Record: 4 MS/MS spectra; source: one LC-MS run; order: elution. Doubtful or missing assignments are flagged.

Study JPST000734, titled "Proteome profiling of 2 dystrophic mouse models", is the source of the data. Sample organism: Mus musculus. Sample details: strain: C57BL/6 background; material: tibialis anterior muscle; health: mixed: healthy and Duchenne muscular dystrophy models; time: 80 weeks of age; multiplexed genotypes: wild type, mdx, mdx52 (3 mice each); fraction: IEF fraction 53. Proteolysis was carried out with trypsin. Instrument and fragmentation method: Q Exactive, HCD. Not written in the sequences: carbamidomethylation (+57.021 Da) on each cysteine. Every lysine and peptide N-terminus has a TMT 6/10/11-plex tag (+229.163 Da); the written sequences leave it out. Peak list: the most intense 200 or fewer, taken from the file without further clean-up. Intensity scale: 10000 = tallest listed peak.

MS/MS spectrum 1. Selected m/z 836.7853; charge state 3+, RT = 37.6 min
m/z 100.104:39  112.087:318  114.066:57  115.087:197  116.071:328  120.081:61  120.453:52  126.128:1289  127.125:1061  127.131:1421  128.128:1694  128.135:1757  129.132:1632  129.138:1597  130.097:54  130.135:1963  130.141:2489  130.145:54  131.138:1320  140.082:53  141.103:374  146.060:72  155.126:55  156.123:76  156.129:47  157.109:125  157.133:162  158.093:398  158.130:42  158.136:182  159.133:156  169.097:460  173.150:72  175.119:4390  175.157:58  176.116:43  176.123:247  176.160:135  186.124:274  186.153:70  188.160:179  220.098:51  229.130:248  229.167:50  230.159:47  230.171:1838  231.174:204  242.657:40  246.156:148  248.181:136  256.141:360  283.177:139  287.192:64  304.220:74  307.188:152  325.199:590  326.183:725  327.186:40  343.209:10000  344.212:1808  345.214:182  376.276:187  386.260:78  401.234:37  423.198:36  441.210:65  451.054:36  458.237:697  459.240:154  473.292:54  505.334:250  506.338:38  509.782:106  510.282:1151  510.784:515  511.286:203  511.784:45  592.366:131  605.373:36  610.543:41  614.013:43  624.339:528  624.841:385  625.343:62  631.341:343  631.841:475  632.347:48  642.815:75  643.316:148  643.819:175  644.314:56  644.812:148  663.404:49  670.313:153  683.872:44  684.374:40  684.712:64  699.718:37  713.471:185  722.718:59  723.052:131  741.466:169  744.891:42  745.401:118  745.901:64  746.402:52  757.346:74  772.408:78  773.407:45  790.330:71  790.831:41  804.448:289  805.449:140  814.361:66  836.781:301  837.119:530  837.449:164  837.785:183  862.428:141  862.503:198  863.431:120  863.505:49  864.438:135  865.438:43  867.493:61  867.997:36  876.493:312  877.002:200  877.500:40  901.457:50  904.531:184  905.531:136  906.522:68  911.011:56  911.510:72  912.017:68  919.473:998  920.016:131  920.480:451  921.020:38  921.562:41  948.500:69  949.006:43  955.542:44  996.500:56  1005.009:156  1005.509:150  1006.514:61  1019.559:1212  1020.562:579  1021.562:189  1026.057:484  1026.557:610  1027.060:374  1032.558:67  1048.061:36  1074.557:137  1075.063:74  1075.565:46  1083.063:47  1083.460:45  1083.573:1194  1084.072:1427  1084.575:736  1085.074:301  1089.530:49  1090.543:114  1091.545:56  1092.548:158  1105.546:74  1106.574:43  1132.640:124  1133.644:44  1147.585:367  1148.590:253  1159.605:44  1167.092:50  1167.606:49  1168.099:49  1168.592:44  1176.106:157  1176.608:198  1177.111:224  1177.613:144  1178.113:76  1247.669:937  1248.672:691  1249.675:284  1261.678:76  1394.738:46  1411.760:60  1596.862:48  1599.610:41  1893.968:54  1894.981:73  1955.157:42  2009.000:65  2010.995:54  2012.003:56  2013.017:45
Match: N(-17.03)GKYDLDFKSPDDPAR, probability 70%
Identified fragments:
ion	m/z
y1+	175.119
y2+	246.156
y3+	343.209
y4+	458.237
y6+	670.313
y7+	757.346
y9+	1261.678
y9++	631.341
y11++	745.401
b3+	741.466
b4+	904.531
b5+	1019.559
b5++	510.282
b6+	1132.640
b7+	1247.669
b7++	624.339
b8+	1394.738
b10++	920.016
b12++	1026.057
b13++	1083.573
y1-H2O+	157.109
y1-NH3+	158.093
y2-NH3+	229.130
y3-H2O+	325.199
y3-NH3+	326.183
y4-NH3+	441.210
y15-NH3++	1083.063
b9-H2O++	867.493
b10-H2O++	911.011
b10-NH3++	911.510
b13-H2O++	1074.557
a3+	713.471
p+++	836.781
int. PA-CO	141.103
int. PA	169.097
int. FK	505.334
int. FKS	592.366
imm(R-NH3)	112.087
imm(F)	120.081
whole tag	230.171
reporter	126.128
reporter	127.125
reporter	127.131
reporter	128.128
reporter	128.135
reporter	129.132
reporter	129.138
reporter	130.135
reporter	130.141
reporter	130.145
reporter	131.138
y1+ iso1	176.123
whole tag iso1	231.174
y3-NH3+ iso1	327.186
y3+ iso1	344.212
y3+ iso2	345.214
y4+ iso1	459.240
int. FK iso1	506.338
b5++ iso1	510.784
b5++ iso2	511.286
b5++ iso3	511.784
b7++ iso1	624.841
b7++ iso2	625.343
y9++ iso1	631.841
y9++ iso2	632.347
y11++ iso1	745.901
y11++ iso2	746.402
p+++ iso1	837.119
p+++ iso2	837.449
p+++ iso3	837.785
b9-H2O++ iso1	867.997
b4+ iso1	905.531
b10-NH3++ iso1	912.017
b5+ iso1	1020.562
b5+ iso2	1021.562
b12++ iso1	1026.557
b12++ iso2	1027.060
b13-H2O++ iso1	1075.063
b13-H2O++ iso2	1075.565
b13++ iso1	1084.072
b13++ iso2	1084.575
b13++ iso3	1085.074
b6+ iso1	1133.644
b7+ iso1	1248.672
b7+ iso2	1249.675

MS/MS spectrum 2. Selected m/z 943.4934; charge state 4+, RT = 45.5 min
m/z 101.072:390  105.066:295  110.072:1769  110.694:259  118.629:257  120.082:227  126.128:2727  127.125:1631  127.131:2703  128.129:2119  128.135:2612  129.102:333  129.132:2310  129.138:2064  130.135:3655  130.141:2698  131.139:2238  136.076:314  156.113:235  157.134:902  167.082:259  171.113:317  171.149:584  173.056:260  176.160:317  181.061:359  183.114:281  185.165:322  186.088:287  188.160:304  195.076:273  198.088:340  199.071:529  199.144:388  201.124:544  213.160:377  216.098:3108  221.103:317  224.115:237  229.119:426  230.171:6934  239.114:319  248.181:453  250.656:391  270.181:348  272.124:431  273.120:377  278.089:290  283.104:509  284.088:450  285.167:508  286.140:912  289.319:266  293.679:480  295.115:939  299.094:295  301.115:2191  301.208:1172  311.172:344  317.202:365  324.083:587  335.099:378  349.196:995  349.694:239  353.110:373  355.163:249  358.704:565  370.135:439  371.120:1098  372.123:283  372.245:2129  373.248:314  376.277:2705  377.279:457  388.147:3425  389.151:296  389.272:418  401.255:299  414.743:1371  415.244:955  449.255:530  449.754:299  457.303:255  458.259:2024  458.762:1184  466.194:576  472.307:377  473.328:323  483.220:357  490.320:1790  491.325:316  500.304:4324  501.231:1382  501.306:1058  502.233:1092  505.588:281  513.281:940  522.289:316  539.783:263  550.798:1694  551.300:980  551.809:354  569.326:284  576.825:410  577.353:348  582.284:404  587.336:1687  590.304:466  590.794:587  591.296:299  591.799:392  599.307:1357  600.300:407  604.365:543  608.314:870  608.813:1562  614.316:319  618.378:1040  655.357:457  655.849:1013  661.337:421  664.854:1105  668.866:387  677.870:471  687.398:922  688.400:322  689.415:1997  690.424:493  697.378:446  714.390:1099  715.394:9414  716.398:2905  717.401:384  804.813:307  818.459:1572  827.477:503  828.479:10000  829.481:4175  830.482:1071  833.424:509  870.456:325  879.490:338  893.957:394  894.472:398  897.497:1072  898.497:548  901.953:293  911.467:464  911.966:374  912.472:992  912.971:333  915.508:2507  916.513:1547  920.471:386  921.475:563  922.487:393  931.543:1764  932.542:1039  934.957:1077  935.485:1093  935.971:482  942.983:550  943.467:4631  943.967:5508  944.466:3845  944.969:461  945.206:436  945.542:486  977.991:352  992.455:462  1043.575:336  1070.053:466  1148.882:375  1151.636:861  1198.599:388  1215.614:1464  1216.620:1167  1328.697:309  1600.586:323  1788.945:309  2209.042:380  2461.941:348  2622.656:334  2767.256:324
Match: AAQEQELESLREQLASVNHNIEEVEADMK selected as M+2, probability 30%
Identified fragments:
ion	m/z
y1+	376.277
b1+	301.208
b2+	372.245
b3+	500.304
b9+	1215.614
b10+	1328.697
a3+	472.307
p++++	942.983
imm(Q)	101.072
imm(H)	110.072
whole tag	230.171
reporter	126.128
reporter	127.125
reporter	127.131
reporter	128.129
reporter	128.135
reporter	129.132
reporter	129.138
reporter	130.135
reporter	130.141
reporter	131.139
b2+ iso1	373.248
y1+ iso1	377.279
b3+ iso1	501.306
b9+ iso1	1216.620

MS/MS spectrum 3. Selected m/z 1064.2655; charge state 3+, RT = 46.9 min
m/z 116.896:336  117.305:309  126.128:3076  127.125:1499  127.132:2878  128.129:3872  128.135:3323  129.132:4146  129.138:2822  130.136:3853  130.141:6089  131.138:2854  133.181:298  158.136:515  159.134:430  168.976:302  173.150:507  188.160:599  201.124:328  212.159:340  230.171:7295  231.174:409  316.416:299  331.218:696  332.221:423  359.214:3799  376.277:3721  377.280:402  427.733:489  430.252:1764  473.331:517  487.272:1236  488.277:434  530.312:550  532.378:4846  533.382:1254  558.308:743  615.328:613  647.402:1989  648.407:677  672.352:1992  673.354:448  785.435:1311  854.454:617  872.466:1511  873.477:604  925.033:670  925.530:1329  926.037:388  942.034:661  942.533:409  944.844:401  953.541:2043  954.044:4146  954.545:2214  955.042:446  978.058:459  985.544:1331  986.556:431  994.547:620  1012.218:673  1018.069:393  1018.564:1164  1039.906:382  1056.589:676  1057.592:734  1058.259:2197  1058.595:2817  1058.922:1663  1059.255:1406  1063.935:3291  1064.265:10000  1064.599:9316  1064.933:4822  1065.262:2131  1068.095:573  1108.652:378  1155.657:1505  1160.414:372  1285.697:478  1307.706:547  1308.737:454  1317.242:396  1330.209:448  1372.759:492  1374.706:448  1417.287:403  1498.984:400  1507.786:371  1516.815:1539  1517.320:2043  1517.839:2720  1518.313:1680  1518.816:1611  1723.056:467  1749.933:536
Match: EAGAGGLSIAVEGPSKAEIAFEDRK selected as M+1, probability 99%
Identified fragments:
ion	m/z
y1+	376.277
y2+	532.378
y3+	647.402
y6+	994.547
y9+	1307.706
y12++	925.033
y13++	953.541
y14++	1018.069
b1+	359.214
b2+	430.252
b3+	487.272
b4+	558.308
b5+	615.328
b6+	672.352
b7+	785.435
b8+	872.466
b9+	985.544
b10+	1056.589
b11+	1155.657
b16++	942.034
b8-H2O+	854.454
b15-H2O+	1507.786
a1+	331.218
a4+	530.312
p-NH3+++	1058.259
p+++	1063.935
int. LS	201.124
whole tag	230.171
reporter	126.128
reporter	127.125
reporter	127.132
reporter	128.129
reporter	128.135
reporter	129.132
reporter	129.138
reporter	130.136
reporter	130.141
reporter	131.138
whole tag iso1	231.174
y1+ iso1	377.280
b3+ iso1	488.277
y2+ iso1	533.382
y3+ iso1	648.407
b6+ iso1	673.354
b8+ iso1	873.477
y12++ iso1	925.530
y12++ iso2	926.037
b16++ iso1	942.533
y13++ iso1	954.044
y13++ iso2	954.545
y13++ iso3	955.042
b9+ iso1	986.556
y14++ iso1	1018.564
b10+ iso1	1057.592
p-NH3+++ iso1	1058.595
p-NH3+++ iso2	1058.922
p-NH3+++ iso3	1059.255
p+++ iso1	1064.265
p+++ iso2	1064.599
p+++ iso3	1064.933

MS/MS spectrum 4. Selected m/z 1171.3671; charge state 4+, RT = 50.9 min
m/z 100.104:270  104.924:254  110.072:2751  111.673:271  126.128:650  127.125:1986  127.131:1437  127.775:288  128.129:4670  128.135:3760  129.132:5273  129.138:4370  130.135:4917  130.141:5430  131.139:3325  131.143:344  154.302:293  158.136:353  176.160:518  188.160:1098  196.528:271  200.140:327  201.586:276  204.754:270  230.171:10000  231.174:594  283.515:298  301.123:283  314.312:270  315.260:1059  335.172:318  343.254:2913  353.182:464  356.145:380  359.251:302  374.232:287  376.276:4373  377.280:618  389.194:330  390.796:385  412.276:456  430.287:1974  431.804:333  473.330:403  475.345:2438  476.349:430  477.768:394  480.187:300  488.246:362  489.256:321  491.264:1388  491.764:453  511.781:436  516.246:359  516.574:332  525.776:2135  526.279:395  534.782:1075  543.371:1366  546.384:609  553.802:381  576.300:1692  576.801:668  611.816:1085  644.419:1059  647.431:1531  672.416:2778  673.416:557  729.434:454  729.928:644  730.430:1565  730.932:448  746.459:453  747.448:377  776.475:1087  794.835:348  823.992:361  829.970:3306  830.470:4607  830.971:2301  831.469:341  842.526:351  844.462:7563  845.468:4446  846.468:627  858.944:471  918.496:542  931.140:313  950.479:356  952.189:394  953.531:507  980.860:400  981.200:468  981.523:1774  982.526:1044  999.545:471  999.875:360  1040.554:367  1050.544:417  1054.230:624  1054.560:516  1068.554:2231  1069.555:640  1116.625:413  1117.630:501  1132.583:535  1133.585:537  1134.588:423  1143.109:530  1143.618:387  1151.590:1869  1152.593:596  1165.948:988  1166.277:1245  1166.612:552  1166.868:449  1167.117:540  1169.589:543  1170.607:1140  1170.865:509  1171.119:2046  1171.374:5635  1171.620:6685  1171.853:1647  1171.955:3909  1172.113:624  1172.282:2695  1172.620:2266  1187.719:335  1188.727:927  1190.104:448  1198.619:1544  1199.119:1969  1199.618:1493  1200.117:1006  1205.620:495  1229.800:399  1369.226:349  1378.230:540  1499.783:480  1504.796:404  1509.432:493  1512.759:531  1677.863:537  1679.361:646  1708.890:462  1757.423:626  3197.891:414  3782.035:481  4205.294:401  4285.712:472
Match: LSLEGDHSTPPSAYGSVKPYTNFDAERDALNIETAVK selected as M+2, probability 95%
Identified fragments:
ion	m/z
y1+	376.276
y2+	475.345
y3+	546.384
y4+	647.431
y5+	776.475
y9+	1187.719
y11++	729.928
y13++	829.970
y19++	1198.619
y20+++	918.496
y23+++	999.545
b1+	343.254
b2+	430.287
b3+	543.371
b4+	672.416
b5+	729.434
b6+	844.462
b7+	981.523
b7++	491.264
b8+	1068.554
b8++	534.782
b9+	1169.589
b18++	1143.109
y1-NH3+	359.251
y19-NH3++	1190.104
b2-H2O+	412.276
b8-H2O+	1050.544
b8-H2O++	525.776
b9-H2O+	1151.590
b9-H2O++	576.300
a1+	315.260
a4+	644.419
a7+	953.531
a8+	1040.554
p++++	1170.865
int. PPSA	353.182
int. PPSAY	516.246
imm(H)	110.072
whole tag	230.171
reporter	126.128
reporter	127.125
reporter	127.131
reporter	128.129
reporter	128.135
reporter	129.132
reporter	129.138
reporter	130.135
reporter	130.141
reporter	131.139
reporter	131.143
whole tag iso1	231.174
y1+ iso1	377.280
y2+ iso1	476.349
b7++ iso1	491.764
b8-H2O++ iso1	526.279
b9-H2O++ iso1	576.801
b4+ iso1	673.416
y11++ iso1	730.430
y11++ iso2	730.932
y13++ iso1	830.470
y13++ iso2	830.971
y13++ iso3	831.469
b6+ iso1	845.468
b6+ iso2	846.468
b7+ iso1	982.526
y23+++ iso1	999.875
b8+ iso1	1069.555
b18++ iso1	1143.618
b9-H2O+ iso1	1152.593
p++++ iso1	1171.119
p++++ iso2	1171.374
p++++ iso3	1171.620
y9+ iso1	1188.727
y19++ iso1	1199.119
y19++ iso2	1199.618
y19++ iso3	1200.117